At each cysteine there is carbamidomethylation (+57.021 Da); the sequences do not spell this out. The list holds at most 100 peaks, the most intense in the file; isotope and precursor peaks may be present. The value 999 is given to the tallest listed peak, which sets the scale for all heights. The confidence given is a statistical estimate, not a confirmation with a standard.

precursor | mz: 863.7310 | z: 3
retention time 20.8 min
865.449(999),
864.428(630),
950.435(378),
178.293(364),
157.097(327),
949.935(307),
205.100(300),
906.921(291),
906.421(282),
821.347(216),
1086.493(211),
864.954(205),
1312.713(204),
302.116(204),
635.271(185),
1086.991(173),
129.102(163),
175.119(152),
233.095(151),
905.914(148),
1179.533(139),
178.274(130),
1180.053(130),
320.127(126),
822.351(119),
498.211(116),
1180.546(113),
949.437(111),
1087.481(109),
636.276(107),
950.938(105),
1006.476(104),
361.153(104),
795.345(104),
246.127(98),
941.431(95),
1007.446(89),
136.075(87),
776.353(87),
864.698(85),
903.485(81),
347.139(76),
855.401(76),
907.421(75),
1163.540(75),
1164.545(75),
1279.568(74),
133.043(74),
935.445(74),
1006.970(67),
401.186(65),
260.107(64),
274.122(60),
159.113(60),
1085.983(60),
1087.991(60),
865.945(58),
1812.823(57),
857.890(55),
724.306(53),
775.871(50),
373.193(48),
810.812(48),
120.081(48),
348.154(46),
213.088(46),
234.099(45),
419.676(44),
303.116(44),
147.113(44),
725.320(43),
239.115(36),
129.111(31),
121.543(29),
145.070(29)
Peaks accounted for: 205.100 a2, 906.921 y14++ 13C2, 906.421 y14++ 13C, 821.347 y5, 302.116 b3-H2O, 635.271 y4, 175.119 y1, 233.095 b2, 905.914 y14++, 320.127 b3, 822.351 y5 13C, 498.211 y3, 949.437 y15++, 636.276 y4 13C, 361.153 int(CIS), 136.075 immonium Y, 347.139 int(SVC), 907.421 y14++ 13C3, 1163.540 y8, 1164.545 y8 13C, 133.043 immonium C(cam), 401.186 b4-H2O, 1085.983 y17++, 775.871 y12++, 373.193 int(VCI), 348.154 int(SPY), 234.099 b2 13C
ID: TMSVCISPYSGKDTQIWHYCR
Match confidence: 99%
Mods: only the fixed ones
Monoisotopic mass: 2588.1610 Da
Mass error: +3.9 ppm
Share of listed intensity explained: 34%
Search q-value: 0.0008
Measured neutral mass: 2588.171 Da

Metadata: The analysed material came from Mus musculus. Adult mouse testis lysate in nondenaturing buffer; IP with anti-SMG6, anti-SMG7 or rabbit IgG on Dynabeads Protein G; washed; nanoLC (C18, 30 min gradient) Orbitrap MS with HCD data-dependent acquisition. Sample details: material: chromatoid body from testis; genotype: Smg6 germ-cell conditional knockout (Ngn3-Cre); extract: DDX4 immunoprecipitation (chromatoid body isolation). The proteins were cleaved with trypsin. The spectra come from LTQ Orbitrap Elite, and fragmentation was by HCD.